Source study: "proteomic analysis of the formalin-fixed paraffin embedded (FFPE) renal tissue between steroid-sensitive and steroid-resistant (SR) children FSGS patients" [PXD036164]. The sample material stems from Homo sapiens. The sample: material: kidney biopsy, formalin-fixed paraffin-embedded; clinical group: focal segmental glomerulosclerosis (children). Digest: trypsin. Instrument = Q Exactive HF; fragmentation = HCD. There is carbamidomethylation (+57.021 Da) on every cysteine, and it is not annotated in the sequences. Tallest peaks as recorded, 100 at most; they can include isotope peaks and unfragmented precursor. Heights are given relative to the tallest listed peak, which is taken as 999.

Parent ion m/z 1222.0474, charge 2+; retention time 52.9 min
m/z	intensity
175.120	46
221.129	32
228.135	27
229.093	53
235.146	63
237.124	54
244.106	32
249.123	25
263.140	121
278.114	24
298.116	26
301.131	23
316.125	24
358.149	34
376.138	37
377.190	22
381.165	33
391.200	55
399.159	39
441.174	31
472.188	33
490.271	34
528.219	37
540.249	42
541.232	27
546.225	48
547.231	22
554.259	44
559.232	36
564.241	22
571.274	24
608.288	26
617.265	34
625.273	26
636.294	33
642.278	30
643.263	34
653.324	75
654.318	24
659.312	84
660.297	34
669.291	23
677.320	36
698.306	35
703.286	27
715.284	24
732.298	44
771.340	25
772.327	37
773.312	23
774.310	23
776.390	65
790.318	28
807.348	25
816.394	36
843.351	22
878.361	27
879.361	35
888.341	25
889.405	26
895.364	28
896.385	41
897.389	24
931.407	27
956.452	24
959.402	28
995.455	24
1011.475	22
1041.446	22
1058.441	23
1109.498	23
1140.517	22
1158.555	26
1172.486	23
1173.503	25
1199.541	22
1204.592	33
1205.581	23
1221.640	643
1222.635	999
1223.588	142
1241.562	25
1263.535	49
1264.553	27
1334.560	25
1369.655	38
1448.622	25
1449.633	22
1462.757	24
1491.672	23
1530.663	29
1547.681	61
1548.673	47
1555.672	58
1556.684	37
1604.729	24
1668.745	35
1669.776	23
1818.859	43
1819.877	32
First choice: VYINYYDM(ox)NAANVGWNNSTFA - firm
Mods: oxidation on M8
Monoisotopic mass: 2442.0587 Da
From protein: Macrophage migration inhibitory factor (MIF, P14174)
Position in protein: 95-115
Taxon: Homo sapiens
Order taken from the database: V1-Y2, I3-N4, M8-A10, W15-T19, F20-A21
Matched peaks: 263.140 b2, 653.324 b5, 235.146 a2, 1547.681 b13, 391.200 internal-YIN, 237.124 y2, 1263.535 b10, 1548.673 b13 M+1, 554.259 internal-YINY, 896.385 y8, 816.394 b6, 879.361 y8-NH3, 358.149 internal-GWN, 490.271 b4, 636.294 b5-NH3, 441.174 internal-NYY, 1530.663 b13-NH3, 931.407 b7, 298.116 internal-NNS-H2O, 1448.622 b12, 1334.560 b11, 316.125 internal-NNS, 897.389 y8 M+1, 995.455 y9, 1604.729 b14, 1109.498 y10, 1199.541 b10-CH4SO, 1449.633 b12 M+1